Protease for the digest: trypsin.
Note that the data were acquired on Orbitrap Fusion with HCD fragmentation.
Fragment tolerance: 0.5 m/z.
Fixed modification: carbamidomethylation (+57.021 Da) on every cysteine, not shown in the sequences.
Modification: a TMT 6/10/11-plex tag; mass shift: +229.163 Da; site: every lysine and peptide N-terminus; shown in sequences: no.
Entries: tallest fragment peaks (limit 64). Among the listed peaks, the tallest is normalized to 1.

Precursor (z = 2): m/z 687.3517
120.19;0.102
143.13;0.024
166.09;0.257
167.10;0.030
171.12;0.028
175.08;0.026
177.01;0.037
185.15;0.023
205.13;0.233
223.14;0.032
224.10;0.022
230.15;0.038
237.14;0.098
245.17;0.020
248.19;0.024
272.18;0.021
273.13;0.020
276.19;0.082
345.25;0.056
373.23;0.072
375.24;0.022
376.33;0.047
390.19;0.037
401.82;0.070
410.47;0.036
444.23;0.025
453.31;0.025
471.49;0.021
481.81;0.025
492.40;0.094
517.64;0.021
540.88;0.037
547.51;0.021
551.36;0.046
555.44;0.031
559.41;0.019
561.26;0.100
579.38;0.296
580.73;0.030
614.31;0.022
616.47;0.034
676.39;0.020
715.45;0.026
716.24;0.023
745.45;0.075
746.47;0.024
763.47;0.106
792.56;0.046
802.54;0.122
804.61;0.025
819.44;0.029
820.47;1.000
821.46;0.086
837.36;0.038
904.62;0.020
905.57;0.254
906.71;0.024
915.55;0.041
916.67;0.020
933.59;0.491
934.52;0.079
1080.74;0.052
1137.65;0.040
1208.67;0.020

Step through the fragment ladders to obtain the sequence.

The 2+ precursor ion, m/z 687.3517, has neutral mass 1372.689 Da.

b ladder, read from the N-terminal end, beginning with a proton (1.007):
b1 345.25: +344.24 = D with the terminal +229.16
b2 492.40: +147.15 = F
b3 579.38: +86.98 = S
b4 676.39: +97.01 = P
b5 763.47: +87.08 = S
b6 820.47: +57.00 = G
b7 933.59: +113.12 = L/I
b8 1080.74: +147.15 = F
b9 1137.65: +56.91 = G
b10 1208.67: +71.02 = A
Final b -> MH+ less water: 147.02 = F

It matches DFSPSGIFGAF, which is 1372.687 Da by calculation. The mass differences alone cannot distinguish L from I.

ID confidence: confident
Explained peaks: 166.09 is y1, 237.14 is y2, 345.25 is b1, 492.40 is b2, 579.38 is b3, 676.39 is b4, 763.47 is b5, 820.47 is b6, 933.59 is b7, 1080.74 is b8, 1137.65 is b9, 1208.67 is b10, 276.19 is y3-18, 561.26 is b3-18, 745.45 is b5-18, 802.54 is b6-18, 915.55 is b7-18, 551.36 is a3, 905.57 is a7, 120.19 is Imm-F, 746.47 is b5-18 13C, 821.46 is b6 13C, 916.67 is b7-18 13C, 934.52 is b7 13C